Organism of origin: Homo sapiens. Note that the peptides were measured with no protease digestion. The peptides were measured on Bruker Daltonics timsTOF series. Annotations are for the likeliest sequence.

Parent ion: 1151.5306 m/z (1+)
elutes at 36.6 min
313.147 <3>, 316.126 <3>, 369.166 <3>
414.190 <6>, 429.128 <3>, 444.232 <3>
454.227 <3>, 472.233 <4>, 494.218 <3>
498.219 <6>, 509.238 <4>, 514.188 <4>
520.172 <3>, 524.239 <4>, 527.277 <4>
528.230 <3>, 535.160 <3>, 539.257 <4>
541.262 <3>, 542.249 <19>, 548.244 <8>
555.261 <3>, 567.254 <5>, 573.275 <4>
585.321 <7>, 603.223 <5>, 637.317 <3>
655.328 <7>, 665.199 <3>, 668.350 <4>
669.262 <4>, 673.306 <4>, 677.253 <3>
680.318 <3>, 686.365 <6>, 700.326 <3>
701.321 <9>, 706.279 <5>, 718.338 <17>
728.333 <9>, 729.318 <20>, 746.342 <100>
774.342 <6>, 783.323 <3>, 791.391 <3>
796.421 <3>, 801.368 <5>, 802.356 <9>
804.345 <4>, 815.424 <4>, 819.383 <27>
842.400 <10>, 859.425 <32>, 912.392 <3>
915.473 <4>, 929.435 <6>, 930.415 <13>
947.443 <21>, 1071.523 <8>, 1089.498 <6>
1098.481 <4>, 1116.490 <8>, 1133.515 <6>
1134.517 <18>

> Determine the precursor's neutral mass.
1150.523 Da, where the mass equals 1 times (m/z − 1.00728).

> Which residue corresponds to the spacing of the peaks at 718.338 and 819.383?
The gap is 101.045, which matches threonine (T), residue mass 101.048.

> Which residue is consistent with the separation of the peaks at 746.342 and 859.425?
Gap 113.083: leucine or isoleucine (L/I), residue mass 113.084.

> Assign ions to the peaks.
548.24 y4; 746.34 y6; 859.43 y7; 718.34 b6; 819.38 b7; 947.44 b8; 728.33 y6-H2O; 729.32 y6-NH3; 842.40 y7-NH3; 700.33 b6-H2O; 801.37 b7-H2O; 802.36 b7-NH3; 929.44 b8-H2O; 930.42 b8-NH3; 791.39 a7; 1133.52 prec-H2O; 313.15 internal-PTN; 414.19 internal-PTNT; 542.25 internal-PTNTQ

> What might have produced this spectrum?
YELPTNTQW - confident, 99%

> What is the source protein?
Protein transport protein Sec31A (SEC31A, O94979), residues 297 to 305.

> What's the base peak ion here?
Ion: y6. m/z: 746.342. Corresponds to the last 6 residues (PTNTQW), charge 1+.

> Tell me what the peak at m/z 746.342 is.
m/z 746.342 = y6; the last 6 residues (PTNTQW), charge 1+.